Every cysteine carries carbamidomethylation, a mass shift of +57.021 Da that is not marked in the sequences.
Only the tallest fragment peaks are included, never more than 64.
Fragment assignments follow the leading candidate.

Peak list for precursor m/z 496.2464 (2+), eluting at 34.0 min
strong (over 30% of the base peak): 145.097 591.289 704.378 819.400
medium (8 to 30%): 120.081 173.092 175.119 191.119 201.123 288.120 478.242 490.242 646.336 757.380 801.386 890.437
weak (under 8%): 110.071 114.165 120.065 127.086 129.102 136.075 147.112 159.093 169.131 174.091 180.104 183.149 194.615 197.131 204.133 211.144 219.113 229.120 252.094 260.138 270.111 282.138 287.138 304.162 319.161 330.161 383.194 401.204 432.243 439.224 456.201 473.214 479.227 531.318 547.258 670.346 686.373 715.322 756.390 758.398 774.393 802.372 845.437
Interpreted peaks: 175.119 [y1 +R] | 304.162 [y2 +E] | 490.242 [y3 +W] | 591.289 [y4 +T] | 704.378 [y5 +L] | 819.400 [y6 +D] | 890.437 [y7 +A] | 173.092 [b2 +TA] | 288.120 [b3 +D] | 401.204 [b4 +L] | 287.138 [y2-NH3] | 473.214 [y3-NH3] | 801.386 [y6-H2O] | 802.372 [y6-NH3] | 270.111 [b3-H2O] | 383.194 [b4-H2O] | 145.097 [a2] | 201.123 [internal DL-CO] | 229.120 [internal DL] | 159.093 [imm. W]
Best hit: TADLTWER - firm, 99%
Mods: none; Mass error: +1.2 ppm; Backbone bonds with an ion: 7 of 7; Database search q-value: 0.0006; Residues whose order the peaks leave open: none

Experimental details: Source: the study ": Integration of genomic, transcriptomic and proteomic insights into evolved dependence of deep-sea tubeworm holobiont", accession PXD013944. Experimental condition: organism: Paraescarpia echinospica with endosymbiont; material: trophosome; setting: deep-sea cold seep. The protease here was trypsin. Analysis was carried out on LTQ Orbitrap.